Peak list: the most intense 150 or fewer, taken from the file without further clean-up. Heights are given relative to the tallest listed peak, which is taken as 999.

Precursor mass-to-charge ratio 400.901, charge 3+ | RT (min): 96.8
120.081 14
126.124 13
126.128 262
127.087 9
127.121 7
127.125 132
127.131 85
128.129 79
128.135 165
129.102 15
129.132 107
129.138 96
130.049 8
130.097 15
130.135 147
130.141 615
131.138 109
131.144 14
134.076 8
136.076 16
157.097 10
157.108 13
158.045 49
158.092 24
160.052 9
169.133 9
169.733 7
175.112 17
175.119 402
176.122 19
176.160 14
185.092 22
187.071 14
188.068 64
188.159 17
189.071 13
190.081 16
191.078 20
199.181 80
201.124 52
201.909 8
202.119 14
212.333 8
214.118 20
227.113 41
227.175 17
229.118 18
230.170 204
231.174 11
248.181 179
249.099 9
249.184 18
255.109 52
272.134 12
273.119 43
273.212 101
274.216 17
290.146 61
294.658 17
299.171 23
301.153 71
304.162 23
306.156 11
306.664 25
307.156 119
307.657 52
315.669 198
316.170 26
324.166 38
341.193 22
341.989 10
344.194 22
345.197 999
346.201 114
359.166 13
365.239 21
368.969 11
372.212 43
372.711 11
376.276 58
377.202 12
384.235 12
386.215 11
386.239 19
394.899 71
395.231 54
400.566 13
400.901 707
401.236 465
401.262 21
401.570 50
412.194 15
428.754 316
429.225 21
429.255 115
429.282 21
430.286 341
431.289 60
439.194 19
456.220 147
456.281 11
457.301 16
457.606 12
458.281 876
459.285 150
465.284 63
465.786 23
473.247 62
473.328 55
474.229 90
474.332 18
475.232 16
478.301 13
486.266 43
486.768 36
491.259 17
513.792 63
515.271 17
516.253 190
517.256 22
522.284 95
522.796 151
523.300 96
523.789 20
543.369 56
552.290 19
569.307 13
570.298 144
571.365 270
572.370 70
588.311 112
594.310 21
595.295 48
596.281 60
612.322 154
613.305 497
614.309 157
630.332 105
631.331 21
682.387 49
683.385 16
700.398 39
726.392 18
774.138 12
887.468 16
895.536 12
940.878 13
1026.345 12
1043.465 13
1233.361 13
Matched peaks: reporter (126.12), reporter (126.13), reporter (127.12), reporter (127.13), reporter (127.13), reporter (128.13), reporter (128.14), reporter (129.13), reporter (129.14), reporter (130.14), reporter (130.14), reporter (131.14), reporter (131.14), int. PS-CO (157.10), y1-H2O (157.11), y1-NH3 (158.09), y1 (175.12), y1 13C (176.12), int. PS (185.09), int. LL-CO (199.18), int. LL (227.18), whole tag (230.17), whole tag 13C (231.17), y2-H2O (272.13), y2-NH3 (273.12), y2 (290.15), y5-H2O^2 (306.66), y5-NH3^2 (307.16), y5-NH3^2 13C (307.66), y5^2 (315.67), y5^2 13C (316.17), int. PSR (341.19), b1 (345.20), b1 13C (346.20), int. SRD (359.17), y6^2 (372.21), y6^2 13C (372.71), p-H2O^3 (394.90), p-H2O^3 13C (395.23), p^3 (400.90), p^3 13C (401.24), p^3 13C2 (401.57), y7^2 (428.75), y3-NH3 (429.23), y7^2 13C (429.26), a2 (430.29), a2 13C (431.29), int. PSRD (456.22), b6^2 (456.28), b2 (458.28), b2 13C (459.29), b7^2 (513.79), y4-H2O (515.27), y4-NH3 (516.25), y4-NH3 13C (517.26), a3 (543.37), b3 (571.37), b3 13C (572.37), y5-H2O (612.32), y5-NH3 (613.31), y5-NH3 13C (614.31), y5 (630.33), y5 13C (631.33), y6-NH3 (726.39)
Putative peptide: [TMT6plex]-DLLPSRDR, very strong
Monoisotopic mass: 1199.6825 Da | Explained intensity: 77% | Bonds covered: 5 of 7 | Source protein: Fibrinogen alpha chain (FGA, P02671) | Location: 211-218 | Organism: Homo sapiens

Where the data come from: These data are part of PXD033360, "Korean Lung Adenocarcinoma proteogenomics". Source organism: Homo sapiens. Protease: trypsin. MS instrument: Q Exactive | fragmentation: HCD.